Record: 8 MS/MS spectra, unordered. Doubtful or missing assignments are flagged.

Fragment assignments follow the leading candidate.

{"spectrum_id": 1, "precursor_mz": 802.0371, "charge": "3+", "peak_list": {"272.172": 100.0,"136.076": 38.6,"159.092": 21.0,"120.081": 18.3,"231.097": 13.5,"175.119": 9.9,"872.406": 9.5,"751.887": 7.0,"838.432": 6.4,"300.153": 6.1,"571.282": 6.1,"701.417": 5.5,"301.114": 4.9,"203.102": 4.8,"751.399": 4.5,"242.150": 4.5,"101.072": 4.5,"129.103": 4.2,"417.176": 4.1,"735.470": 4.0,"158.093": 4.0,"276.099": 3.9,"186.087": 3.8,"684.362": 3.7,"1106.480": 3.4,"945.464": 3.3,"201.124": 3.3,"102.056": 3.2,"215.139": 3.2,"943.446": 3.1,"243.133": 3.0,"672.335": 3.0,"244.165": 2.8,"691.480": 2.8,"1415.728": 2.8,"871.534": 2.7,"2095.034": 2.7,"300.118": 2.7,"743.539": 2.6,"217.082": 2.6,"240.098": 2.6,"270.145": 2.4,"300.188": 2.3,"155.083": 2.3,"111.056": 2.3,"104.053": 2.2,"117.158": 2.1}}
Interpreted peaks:
101.072  immonium Q
102.056  immonium E
120.081  immonium F
136.076  immonium Y
158.093  y1-17
159.092  immonium W
175.119  y1
203.102  a2
215.139  internal-EL-28
217.082  internal-SE
231.097  b2
243.133  internal-EL
272.172  y2
300.118  internal-PSD
417.176  b3
571.282  y5
672.335  y6
872.406  y8
943.446  y9
Plausible peptides:
1. TEWFSELFEQYAAETPSDPR as its M+1 isotope (prob. 90%)
Intensity explained: 72%
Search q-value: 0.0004
Precursor neutral mass: 2403.089 Da (M+1 peak)

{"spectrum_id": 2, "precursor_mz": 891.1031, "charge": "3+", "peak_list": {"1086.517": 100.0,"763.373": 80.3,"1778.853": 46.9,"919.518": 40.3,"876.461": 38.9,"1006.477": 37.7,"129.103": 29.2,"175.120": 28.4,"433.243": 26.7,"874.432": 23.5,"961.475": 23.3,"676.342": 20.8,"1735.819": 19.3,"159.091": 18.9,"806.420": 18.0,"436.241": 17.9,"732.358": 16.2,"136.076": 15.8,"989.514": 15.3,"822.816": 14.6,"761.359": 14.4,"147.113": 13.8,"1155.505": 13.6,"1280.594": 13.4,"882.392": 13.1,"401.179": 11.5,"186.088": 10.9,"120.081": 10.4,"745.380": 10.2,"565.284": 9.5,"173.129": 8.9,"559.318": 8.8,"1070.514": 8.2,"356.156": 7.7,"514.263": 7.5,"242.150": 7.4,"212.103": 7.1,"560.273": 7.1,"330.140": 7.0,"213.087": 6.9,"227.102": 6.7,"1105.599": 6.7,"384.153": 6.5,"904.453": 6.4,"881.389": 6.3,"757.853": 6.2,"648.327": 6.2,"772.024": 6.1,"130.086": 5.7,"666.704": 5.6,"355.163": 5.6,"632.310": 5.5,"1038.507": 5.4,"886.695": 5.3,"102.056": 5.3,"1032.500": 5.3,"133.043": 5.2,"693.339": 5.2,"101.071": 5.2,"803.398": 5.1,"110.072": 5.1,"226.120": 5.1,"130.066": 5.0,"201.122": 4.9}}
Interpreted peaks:
101.071  immonium Q
102.056  immonium E
129.103  y1-18
130.086  y1-17
147.113  y1
159.091  immonium W
330.140  b4
384.153  b5-17
401.179  b5
436.241  y4
514.263  b6
565.284  y5
806.420  y7
919.518  y8
961.475  y19-17^2
Plausible peptides:
1. GSNAALDTKGWGSSGSSSVIQLESTTK as its M+3 isotope (prob. 90%)
Intensity explained: 23%
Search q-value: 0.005
Precursor neutral mass: 2670.287 Da (M+3 peak)

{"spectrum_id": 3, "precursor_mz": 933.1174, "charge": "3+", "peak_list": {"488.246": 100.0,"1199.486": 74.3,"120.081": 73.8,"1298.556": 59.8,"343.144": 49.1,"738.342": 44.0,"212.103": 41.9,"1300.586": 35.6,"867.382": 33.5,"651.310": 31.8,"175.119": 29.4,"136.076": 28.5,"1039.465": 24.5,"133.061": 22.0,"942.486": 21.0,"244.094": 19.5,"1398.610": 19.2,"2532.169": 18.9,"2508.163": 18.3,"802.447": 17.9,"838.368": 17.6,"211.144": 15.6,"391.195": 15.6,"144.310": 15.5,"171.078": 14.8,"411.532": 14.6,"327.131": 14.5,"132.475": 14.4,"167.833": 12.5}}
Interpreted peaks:
136.076  immonium Y
175.119  y1
211.144  internal-LP
212.103  internal-PN
244.094  b2
327.131  b3-18
343.144  internal-PNM
391.195  y3
488.246  y4
651.310  y5
738.342  y6
867.382  y7
942.486  b10
1039.465  y9
1199.486  y10
1298.556  y11
Plausible peptides:
1. ENTALTAAVALPNMVVC(+57.02)TAESYPSER as its M+3 isotope (prob. 65%)
2. ENTALTAAVALPN(+0.98)MVVC(+57.02)TAESYPSER as its M+2 isotope (prob. 25%)
Precursor neutral mass: 2796.330 Da (M+3 peak)

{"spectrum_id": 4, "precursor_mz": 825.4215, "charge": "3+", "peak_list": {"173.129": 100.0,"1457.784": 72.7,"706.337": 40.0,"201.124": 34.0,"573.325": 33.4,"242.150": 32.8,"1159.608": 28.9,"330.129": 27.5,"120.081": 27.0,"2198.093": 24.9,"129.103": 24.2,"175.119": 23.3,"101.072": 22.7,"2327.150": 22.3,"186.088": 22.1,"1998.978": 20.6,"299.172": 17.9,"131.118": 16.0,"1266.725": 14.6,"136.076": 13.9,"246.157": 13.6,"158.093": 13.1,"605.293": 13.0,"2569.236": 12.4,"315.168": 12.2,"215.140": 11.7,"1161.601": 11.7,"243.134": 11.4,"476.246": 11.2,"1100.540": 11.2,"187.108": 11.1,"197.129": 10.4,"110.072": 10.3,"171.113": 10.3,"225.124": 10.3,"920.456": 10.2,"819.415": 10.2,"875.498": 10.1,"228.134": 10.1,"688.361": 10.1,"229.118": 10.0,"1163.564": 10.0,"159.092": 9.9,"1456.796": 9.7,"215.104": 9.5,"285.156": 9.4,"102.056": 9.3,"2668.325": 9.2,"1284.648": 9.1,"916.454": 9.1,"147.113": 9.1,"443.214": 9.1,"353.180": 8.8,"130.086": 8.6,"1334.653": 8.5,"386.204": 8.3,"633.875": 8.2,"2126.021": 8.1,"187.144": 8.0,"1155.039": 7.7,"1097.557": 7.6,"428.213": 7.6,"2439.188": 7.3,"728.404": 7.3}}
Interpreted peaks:
101.072  immonium Q
102.056  immonium E
129.103  y1-18
130.086  y1-17
147.113  y1
187.108  a2
215.104  b2
330.129  b3
443.214  b4
573.325  y5
819.415  precursor-17^3
916.454  y8
2327.150  b22
Plausible peptides:
1. DVDLIGTTAVSDELQEDVPETVK as its M+1 isotope (prob. 75%)
Precursor neutral mass: 2473.243 Da (M+1 peak)

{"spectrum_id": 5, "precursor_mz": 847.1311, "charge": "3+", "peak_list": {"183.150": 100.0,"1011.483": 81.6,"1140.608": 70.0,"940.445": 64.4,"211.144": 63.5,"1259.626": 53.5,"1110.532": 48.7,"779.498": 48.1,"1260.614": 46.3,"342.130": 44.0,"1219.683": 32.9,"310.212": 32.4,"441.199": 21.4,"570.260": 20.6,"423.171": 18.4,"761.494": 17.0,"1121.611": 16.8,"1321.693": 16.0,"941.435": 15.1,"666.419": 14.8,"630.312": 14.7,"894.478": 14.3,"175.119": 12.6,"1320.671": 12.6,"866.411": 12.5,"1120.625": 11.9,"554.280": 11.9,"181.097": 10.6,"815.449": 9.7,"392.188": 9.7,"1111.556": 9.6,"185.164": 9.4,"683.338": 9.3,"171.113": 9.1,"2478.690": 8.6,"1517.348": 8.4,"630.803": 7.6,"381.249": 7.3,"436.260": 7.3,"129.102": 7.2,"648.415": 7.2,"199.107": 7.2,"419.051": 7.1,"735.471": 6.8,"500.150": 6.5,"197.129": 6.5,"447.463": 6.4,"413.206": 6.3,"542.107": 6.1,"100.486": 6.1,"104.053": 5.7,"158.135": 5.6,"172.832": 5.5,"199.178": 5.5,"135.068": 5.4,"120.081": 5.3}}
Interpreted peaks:
104.053  immonium M
129.102  y1-18
199.178  a2
310.212  internal-VPI
342.130  internal-PED
381.249  b4
441.199  internal-VPED
570.260  y4
683.338  y5
761.494  b8-18
779.498  b8
866.411  y7-17
940.445  y8
1011.483  y9
1110.532  y10
1120.625  b11
1219.683  b12
1320.671  y12
Plausible peptides:
1. LIGPSIVVPEDVPIVAGAEIQ(+0.98)YMK (prob. 80%)
Precursor neutral mass: 2538.371 Da

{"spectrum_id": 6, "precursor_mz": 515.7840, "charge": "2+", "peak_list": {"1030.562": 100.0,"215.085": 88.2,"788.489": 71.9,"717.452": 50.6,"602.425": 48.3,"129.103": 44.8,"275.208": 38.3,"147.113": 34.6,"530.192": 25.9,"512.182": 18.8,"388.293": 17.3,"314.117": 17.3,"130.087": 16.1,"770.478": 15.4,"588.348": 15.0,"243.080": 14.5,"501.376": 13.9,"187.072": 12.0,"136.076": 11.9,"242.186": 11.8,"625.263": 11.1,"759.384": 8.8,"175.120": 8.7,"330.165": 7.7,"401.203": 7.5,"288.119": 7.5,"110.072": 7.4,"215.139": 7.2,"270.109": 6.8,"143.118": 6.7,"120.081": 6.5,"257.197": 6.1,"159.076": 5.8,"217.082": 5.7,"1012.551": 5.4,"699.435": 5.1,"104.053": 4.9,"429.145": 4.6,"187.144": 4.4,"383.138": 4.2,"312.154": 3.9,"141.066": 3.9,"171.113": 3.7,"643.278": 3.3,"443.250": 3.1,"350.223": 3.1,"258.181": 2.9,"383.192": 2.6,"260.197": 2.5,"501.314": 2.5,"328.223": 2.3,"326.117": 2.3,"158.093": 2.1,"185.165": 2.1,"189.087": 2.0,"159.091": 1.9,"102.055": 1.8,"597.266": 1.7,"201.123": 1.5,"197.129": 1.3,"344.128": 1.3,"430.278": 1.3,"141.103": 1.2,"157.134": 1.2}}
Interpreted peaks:
129.103  y1-18
130.087  y1-17
143.118  internal-VA-28
147.113  y1
159.076  internal-AD-28
171.113  internal-VA
187.072  internal-AD
187.144  internal-TL-28
189.087  internal-DT-28
197.129  internal-TL-18
215.085  a2
215.139  internal-TL
217.082  internal-DT
242.186  internal-IK
243.080  b2
257.197  y2-18
258.181  y2-17
270.109  internal-ADT-18
275.208  y2
288.119  internal-ADT
312.154  internal-DTL-18
314.117  b3
328.223  internal-TLI
330.165  internal-DTL
350.223  y6-18^2
388.293  y3
401.203  internal-ADTL
429.145  b4
443.250  internal-DTLI
501.376  y4
512.182  b5-18
530.192  b5
602.425  y5
625.263  b6-18
643.278  b6
699.435  y6-18
717.452  y6
770.478  y7-18
788.489  y7
1030.562  precursor
Plausible peptides:
1. C(+39.99)VADTLIKK (prob. 75%)
Precursor neutral mass: 1029.553 Da

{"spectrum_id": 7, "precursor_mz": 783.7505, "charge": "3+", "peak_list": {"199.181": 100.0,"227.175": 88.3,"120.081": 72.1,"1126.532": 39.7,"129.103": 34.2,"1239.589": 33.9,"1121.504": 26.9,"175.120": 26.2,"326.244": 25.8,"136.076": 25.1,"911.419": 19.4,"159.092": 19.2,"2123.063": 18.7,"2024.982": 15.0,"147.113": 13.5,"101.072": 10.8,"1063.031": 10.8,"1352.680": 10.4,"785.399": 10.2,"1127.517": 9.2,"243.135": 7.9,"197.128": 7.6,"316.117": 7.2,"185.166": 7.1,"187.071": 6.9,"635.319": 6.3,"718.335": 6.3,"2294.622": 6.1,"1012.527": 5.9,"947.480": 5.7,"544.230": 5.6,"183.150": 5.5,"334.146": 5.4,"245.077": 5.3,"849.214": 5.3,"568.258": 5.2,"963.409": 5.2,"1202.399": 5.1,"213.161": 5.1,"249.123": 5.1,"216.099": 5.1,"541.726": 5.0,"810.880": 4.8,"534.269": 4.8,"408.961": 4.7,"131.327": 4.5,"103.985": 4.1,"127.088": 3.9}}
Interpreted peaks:
101.072  immonium Q
120.081  immonium F
175.120  y1
185.166  internal-IV-28
187.071  internal-AD
199.181  a2
213.161  internal-IV
216.099  internal-SQ
227.175  b2
245.077  internal-DE
249.123  internal-FT
326.244  b3
534.269  y4
635.319  y5
911.419  y7
1126.532  y9
1239.589  y10
1352.680  y11
2123.063  y18
Plausible peptides:
1. IIVLDEADKLLSQEFTS(+27.99)LMR (prob. 35%)
Precursor neutral mass: 2348.230 Da

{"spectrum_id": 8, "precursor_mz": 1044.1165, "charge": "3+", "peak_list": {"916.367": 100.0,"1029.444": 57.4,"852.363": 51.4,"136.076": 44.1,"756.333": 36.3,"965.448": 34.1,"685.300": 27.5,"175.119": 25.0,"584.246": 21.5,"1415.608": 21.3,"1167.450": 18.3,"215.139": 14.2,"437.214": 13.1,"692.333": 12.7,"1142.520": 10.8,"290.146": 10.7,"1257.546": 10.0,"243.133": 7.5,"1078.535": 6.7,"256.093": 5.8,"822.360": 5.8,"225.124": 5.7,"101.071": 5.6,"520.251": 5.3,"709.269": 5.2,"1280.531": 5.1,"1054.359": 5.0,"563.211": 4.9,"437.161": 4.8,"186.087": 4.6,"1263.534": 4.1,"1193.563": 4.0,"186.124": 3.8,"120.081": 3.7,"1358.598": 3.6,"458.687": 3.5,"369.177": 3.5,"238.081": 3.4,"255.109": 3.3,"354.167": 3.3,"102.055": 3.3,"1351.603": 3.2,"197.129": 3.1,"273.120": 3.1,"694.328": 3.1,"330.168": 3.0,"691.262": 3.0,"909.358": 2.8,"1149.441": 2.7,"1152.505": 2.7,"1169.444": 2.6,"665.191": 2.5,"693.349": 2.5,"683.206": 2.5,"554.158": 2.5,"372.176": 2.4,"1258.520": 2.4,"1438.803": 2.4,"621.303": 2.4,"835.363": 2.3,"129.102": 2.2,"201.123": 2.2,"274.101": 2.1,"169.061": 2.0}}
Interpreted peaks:
101.071  immonium Q
102.055  a1
120.081  immonium F
136.076  immonium Y
175.119  y1
186.087  internal-QG
215.139  a2
225.124  b2-18
243.133  b2
256.093  internal-EGS-18
273.120  y2-17
274.101  internal-EGS
290.146  y2
354.167  b3-18
372.176  b3
437.214  y3
458.687  y7^2
520.251  y4-64
584.246  y4
685.300  y5
692.333  y6-64
756.333  y6
852.363  y7-64
916.367  y7
965.448  y8-64
1029.444  y8
1054.359  b9
1078.535  y9-64
1142.520  y9
1149.441  b10-18
1167.450  b10
1193.563  y10-64
1257.546  y10
1280.531  b11
1358.598  y11
1415.608  y12
Plausible peptides:
1. ELEEGSM(+31.99)MDLIQGSYGTDLLC(+57.02)ATM(+15.99)FDR (prob. 45%)
2. ELEEGSMM(+31.99)DLIQGSYGTDLLC(+57.02)ATM(+15.99)FDR (prob. 40%)
Precursor neutral mass: 3129.328 Da

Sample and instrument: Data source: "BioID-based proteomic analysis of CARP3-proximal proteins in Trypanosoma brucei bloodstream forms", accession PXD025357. The sample under study is from Trypanosoma brucei. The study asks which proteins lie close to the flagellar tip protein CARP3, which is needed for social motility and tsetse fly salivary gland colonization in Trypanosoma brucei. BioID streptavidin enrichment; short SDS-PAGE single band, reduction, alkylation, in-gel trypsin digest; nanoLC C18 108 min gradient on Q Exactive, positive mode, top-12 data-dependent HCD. Enzyme used for proteolysis: trypsin. Analysis was carried out on Q Exactive. Processing: isotope clusters collapsed and converted to charge 1; other peaks left as measured.